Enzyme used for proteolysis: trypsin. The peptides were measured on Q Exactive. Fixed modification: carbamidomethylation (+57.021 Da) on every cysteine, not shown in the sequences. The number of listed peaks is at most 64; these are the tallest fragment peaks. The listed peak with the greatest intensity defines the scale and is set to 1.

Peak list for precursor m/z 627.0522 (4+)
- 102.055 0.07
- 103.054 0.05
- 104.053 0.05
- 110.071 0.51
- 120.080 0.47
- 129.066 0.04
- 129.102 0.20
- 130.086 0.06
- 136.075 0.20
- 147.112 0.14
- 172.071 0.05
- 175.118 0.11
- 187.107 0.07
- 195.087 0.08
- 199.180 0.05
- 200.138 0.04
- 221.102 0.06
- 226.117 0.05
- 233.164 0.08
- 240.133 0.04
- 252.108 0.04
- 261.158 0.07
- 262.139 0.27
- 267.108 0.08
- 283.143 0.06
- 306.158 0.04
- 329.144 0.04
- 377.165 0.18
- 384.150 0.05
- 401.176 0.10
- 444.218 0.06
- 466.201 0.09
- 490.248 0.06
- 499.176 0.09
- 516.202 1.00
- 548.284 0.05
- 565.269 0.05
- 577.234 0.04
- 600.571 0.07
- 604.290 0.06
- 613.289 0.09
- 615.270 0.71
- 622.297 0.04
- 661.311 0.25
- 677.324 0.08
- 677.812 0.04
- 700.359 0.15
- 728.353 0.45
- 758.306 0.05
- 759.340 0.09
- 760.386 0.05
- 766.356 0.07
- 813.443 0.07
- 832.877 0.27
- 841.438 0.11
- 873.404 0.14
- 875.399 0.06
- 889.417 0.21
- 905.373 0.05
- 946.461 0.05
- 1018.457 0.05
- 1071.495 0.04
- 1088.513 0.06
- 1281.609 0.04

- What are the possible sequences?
  REDDVILFYEHGGVDVGNIDDK [confident, 99%]

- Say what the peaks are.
  102.055 is imm. E; 110.071 is imm. H; 120.080 is imm. F; 129.102 is y1-H2O; 130.086 is y1-NH3; 136.075 is imm. Y; 147.112 is y1; 172.071 is int. GN; 195.087 is int. HG; 233.164 is int. LF-CO; 252.108 is int. HGG; 261.158 is int. LF; 262.139 is y2; 267.108 is int. EH; 329.144 is int. GGVD; 377.165 is y3; 384.150 is b3-NH3; 401.176 is b3; 490.248 is y4; 499.176 is b4-NH3; 516.202 is b4; 577.234 is int. FYEH; 604.290 is y5; 613.289 is y12++; 615.270 is b5; 661.311 is y6; 677.812 is y13++; 700.359 is a6; 728.353 is b6; 759.340 is y14++; 760.386 is y7; 766.356 is b13++; 813.443 is a7; 832.877 is y15++; 841.438 is b7; 873.404 is b15++; 875.399 is y8; 889.417 is y16++; 1071.495 is y11-NH3; 1088.513 is y11